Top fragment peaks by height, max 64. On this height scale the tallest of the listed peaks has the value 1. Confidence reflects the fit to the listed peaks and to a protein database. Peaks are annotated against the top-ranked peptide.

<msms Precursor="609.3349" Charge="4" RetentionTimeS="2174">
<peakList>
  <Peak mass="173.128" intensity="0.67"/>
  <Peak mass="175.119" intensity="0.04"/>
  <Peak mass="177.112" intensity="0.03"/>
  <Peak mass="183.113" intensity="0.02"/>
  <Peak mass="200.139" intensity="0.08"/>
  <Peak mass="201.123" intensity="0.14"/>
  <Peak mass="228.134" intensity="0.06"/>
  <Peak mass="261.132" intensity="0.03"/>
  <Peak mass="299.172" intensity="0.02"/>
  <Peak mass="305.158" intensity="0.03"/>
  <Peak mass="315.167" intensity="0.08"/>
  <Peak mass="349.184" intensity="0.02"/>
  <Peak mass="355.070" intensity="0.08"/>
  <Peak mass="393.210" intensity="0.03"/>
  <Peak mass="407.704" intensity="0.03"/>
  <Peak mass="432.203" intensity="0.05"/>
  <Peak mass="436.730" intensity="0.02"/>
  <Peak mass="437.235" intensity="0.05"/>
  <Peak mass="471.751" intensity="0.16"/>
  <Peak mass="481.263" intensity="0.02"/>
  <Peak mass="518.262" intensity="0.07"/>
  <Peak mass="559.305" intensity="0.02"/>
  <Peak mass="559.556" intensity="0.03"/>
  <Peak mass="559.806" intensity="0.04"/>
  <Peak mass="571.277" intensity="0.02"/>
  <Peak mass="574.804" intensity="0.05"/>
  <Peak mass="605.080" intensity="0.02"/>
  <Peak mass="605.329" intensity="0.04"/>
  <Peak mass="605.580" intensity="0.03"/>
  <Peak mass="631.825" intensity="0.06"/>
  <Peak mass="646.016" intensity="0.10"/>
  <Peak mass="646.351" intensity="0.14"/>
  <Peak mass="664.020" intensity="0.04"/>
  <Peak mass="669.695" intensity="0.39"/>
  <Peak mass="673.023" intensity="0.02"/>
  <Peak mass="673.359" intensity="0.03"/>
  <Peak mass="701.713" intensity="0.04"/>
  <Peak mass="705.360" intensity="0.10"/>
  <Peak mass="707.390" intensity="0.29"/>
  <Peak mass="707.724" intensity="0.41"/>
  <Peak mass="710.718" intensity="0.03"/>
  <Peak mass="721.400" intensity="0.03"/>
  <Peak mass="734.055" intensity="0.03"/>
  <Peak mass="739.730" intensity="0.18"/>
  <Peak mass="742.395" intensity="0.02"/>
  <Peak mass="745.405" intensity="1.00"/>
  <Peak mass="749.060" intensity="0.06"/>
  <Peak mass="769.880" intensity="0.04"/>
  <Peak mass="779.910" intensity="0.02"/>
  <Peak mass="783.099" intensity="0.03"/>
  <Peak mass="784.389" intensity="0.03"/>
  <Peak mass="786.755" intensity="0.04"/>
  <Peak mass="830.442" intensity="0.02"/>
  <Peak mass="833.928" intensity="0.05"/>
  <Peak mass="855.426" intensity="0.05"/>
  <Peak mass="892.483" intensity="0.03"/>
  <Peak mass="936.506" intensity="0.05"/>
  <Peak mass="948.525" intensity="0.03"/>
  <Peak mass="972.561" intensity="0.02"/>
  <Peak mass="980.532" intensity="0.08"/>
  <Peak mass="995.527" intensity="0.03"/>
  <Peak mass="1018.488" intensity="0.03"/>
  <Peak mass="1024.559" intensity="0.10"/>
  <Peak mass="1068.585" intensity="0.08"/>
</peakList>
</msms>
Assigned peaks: 175.119 y1 +R, 432.203 y3 +PC[Carbamidomethyl], 436.730 y7^2+, 518.262 y8^2+ +Y, 574.804 y9^2+ +L, 631.825 y10^2+ +N, 705.360 y11^2+ +F, 769.880 y12^2+ +E, 833.928 y13^2+ +K, 646.016 y15^3+ +LR, 669.695 y16^3+ +A, 707.390 y17^3+ +L, 745.405 y18^3+ +N, 559.305 y18^4+, 783.099 y19^3+ +L, 201.123 b2 +SL, 315.167 b3 +N, 571.277 y4-NH3, 784.389 y6-NH3, 855.426 y7-NH3, 1018.488 y8-NH3, 995.527 y16-NH3^2+, 183.113 b2-H2O, 173.128 a2, 605.080 precursor-NH3^4+, 200.139 internal-LN-CO, 228.134 internal-LN, 299.172 internal-NLA, 559.556 y18^4+ M+1, 559.806 y18^4+ M+2, 605.329 precursor-NH3^4+ M+1, 605.580 precursor-NH3^4+ M+2, 646.351 y15^3+ M+1, 707.724 y17^3+ M+1
Leading candidate: SLNLALRKEFNLYANVRPC[Carbamidomethyl]R - 99%
Molecular formula: C107H176N34O29S | Calculated mass: 2433.3063 Da | Mass error: +1.7 ppm | Matched intensity: 75% | Backbone bonds with an ion: 14 of 19 | Source protein: Probable isocitrate dehydrogenase [NAD] subunit alpha, mitochondrial (Idh3a, Q9VWH4) | Location: 125-144 | Organism: Drosophila melanogaster | Precursor neutral mass: 2433.310 Da | Order not fixed by the main ion series: L6-R7, A14-R17, P18-C19

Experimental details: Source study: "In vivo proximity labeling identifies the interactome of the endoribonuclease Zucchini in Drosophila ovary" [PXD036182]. The material is from Drosophila melanogaster. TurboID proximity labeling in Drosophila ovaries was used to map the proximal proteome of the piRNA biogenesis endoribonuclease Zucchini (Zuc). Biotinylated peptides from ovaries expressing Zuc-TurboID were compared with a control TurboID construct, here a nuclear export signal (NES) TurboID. Recorded for this sample: material: ovary; genotype: transgenic Zucchini-TurboID; treatment: bait: Zucchini-TurboID; extract: streptavidin-enriched biotinylated peptides. Protein cleavage by trypsin. Recorded with HCD fragmentation (instrument: Orbitrap Eclipse).